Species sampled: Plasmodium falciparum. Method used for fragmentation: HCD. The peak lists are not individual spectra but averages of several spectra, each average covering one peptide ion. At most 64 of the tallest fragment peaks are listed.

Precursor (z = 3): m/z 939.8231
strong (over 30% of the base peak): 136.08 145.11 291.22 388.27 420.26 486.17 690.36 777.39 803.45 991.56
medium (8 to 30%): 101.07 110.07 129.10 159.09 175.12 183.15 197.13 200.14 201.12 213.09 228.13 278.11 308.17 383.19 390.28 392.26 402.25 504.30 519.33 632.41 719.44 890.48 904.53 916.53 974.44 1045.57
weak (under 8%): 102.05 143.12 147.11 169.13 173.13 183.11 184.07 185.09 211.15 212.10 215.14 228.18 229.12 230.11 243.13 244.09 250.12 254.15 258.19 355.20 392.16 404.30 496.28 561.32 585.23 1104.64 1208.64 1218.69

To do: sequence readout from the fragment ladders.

In neutral form, the 3+ precursor at m/z 939.8231 has a mass of 2816.447 Da.

Beginning at water plus a proton (19.018), read the y ions from the C-terminus:
y1 291.22: +272.20 = K(+144.10)
y2 420.26: +129.04 = E
y3 519.33: +99.07 = V
y4 632.41: +113.08 = L/I
y5 719.44: +87.03 = S
y7 904.53: +185.09 = possibly A + N, or G + Q (order not shown)
y8 991.56: +87.03 = S
y9 1104.64: +113.08 = L/I
y10 1218.69: +114.05 = N
What is left from the last y ion to MH+: 1598.76 = a gap (residues unknown)

b series, read from the N-terminus, beginning at a proton (1.007):
b1 308.17: +307.16 = Y with the terminal +144.10
b3 504.30: +196.13 = possibly P + V (order not shown)
b4 561.32: +57.02 = G
b5 690.36: +129.04 = E
b6 803.45: +113.09 = L/I
b7 916.53: +113.08 = L/I
b8 1045.57: +129.04 = E
b9 1208.64: +163.07 = Y

From b 1208.64, y 1218.69 and the neutral mass: 391.13 = a gap (residues unknown)

These steps get as far as (+144.10)-Y{196.13}GELLEY{391.13}NLS{185.09}SLVEK(+144.10), leaving the gaps open. Mass does not tell L from I, so L stands for either.

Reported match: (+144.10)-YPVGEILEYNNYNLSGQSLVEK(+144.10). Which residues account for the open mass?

The gap of 196.13 is PV, calculated 196.121.
The gap of 391.13 is NNY, calculated 391.149.
The gap of 185.09 is GQ, calculated 185.080.
Whole peptide: calculated 2816.448 Da, measured 2816.447.

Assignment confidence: confident
Matched peaks: {"291.22": "y1 +K(+144.10)", "420.26": "y2 +E", "519.33": "y3 +V", "632.41": "y4 +L", "719.44": "y5 +S", "904.53": "y7 +GQ", "991.56": "y8 +S", "496.28": "y8^2", "1104.64": "y9 +L", "1218.69": "y10 +N", "308.17": "b1 +(+144.10)-Y", "504.30": "b3 +PV", "561.32": "b4 +G", "690.36": "b5 +E", "803.45": "b6 +I", "916.53": "b7 +L", "1045.57": "b8 +E", "1208.64": "b9 +Y", "402.25": "y2-H2O", "169.13": "PV-CO internal", "173.13": "LS-CO internal", "183.11": "LS-H2O internal", "197.13": "PV internal", "200.14": "NL-CO internal", "201.12": "LS internal", "215.14": "EI-CO internal", "228.13": "NL internal", "229.12": "VE internal", "243.13": "EI internal", "250.12": "YN-CO internal", "254.15": "PVG internal", "278.11": "YN internal", "383.19": "PVGE internal", "392.16": "YNN internal", "101.07": "imm. Q", "102.05": "imm. E", "136.08": "imm. Y", "145.11": "tag ion"}